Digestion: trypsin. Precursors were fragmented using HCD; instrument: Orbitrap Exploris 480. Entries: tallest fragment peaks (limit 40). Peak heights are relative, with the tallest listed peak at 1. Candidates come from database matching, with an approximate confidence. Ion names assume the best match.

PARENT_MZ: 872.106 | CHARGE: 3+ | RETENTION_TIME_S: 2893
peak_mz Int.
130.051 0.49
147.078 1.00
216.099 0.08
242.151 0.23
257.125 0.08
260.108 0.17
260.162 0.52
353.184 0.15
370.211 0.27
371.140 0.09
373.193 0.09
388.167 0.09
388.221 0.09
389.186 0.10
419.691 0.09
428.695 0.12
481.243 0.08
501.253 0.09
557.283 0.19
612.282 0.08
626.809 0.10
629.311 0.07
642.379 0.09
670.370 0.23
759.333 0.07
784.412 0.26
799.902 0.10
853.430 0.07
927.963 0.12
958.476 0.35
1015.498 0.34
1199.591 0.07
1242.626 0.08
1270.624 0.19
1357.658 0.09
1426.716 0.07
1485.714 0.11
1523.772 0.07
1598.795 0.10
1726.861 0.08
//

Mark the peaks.
147.078: y1+; 260.162: y2+; 388.221: y3+; 557.283: b6+; 670.370: b7+; 784.412: b8+; 958.476: b10+; 1015.498: b11+; 1199.591: b13+; 1270.624: b14+; 1357.658: b15+; 1485.714: b16+; 1598.795: b17+; 799.902: b17++; 1726.861: b18+; 927.963: b19++; 130.051: y1-NH3+; 242.151: y2-H2O+; 370.211: y3-H2O+; 501.253: y4-H2O+; 853.430: b9-H2O+; 626.809: b14-H2O++; 1242.626: a14+; 216.099: internal-SQ; 257.125: internal-QQ; 260.108: internal-QM; 373.193: internal-LQM; 388.167: internal-QMQ

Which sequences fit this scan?
1. RSAGGQLNSSGPSASQLQQLQMQLQ (very high)

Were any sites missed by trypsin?
Cleavage did not occur after R1; the total is 1.